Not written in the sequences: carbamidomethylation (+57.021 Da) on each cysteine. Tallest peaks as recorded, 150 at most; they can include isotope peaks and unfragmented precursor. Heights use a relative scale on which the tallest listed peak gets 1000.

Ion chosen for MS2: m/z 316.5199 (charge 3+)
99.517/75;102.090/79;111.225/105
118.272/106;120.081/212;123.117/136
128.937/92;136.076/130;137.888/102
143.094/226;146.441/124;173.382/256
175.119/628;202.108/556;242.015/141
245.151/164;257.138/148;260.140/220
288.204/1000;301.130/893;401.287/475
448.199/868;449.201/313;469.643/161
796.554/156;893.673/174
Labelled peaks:
y2+	288.204
b2+	301.130
b3+	448.199
y1+	175.119
y3+	401.287
b3+ isotope	449.201
immonium F	120.081
immonium Y	136.076
Peptide candidates:
1) YHFVIIR	confident
Mods: none
Monoisotopic mass: 946.5389 Da
Precursor mass error: -1.1 ppm
Share of listed intensity explained: 60%
Order taken from the database: Y1-H2

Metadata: The material is from Ferrimicrobium acidiphilum DSM 19497. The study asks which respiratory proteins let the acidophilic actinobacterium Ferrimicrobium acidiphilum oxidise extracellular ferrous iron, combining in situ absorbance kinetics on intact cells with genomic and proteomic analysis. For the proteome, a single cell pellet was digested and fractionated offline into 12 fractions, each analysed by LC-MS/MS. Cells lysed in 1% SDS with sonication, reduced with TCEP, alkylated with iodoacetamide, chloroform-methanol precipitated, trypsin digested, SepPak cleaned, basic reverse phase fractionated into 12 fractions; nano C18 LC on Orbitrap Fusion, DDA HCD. Experimental condition: strain: DSM 19497; material: cells. The enzyme used for digestion was trypsin. Spectra were acquired by HCD fragmentation; the instrument was Orbitrap Fusion.